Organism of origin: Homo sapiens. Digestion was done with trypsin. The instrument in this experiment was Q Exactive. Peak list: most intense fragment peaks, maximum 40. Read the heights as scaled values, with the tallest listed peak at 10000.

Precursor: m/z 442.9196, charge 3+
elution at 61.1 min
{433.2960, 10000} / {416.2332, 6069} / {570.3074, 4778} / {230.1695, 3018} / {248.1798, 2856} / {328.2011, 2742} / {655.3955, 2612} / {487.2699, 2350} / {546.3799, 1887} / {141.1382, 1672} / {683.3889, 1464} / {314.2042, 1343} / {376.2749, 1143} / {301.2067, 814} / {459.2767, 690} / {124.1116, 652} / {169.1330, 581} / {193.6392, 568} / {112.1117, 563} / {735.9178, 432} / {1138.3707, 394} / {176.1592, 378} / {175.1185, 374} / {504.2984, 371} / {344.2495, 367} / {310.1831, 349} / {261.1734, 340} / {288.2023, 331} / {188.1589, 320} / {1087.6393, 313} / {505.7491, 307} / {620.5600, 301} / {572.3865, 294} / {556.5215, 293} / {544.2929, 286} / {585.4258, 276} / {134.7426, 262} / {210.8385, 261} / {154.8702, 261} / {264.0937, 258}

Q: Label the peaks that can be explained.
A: tag ion 230.1695, b1 301.2067, y1 376.2749, b2 416.2332, y2 433.2960, a3 459.2767, b3 487.2699, y3 546.3799, b4-H3PO4 570.3074, b5-H3PO4 683.3889

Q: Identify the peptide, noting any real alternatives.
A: [TMT6plex]-ADAT[Phospho]LIGK[TMT6plex] (confident, 99%)

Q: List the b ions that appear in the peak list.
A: b1, b2 and b3.

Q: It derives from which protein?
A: Protein TANC1 (TANC1, Q9C0D5), residues 684 to 691.

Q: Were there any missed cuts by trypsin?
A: Missed cleavages: none.